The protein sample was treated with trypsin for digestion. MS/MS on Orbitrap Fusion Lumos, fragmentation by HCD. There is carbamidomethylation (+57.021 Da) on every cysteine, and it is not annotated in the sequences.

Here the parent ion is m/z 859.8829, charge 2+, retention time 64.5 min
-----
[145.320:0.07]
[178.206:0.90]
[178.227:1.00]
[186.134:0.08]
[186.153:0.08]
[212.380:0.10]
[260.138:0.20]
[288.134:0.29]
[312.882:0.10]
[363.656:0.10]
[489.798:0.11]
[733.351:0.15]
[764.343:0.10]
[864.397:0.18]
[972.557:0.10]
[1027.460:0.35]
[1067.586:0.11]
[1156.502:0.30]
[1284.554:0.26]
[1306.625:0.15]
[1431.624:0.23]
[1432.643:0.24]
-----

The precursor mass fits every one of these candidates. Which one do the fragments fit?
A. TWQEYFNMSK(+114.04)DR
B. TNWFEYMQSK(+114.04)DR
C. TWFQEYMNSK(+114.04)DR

Final answer: C, TWFQEYMNSK(+114.04)DR. The counts of b and y ions that match are 3 for A, 0 for B and 7 for C.

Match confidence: 99%
Assignments:
733.351: y5
864.397: y6
1027.460: y7
1156.502: y8
1284.554: y9
1431.624: y10
288.134: b2
260.138: a2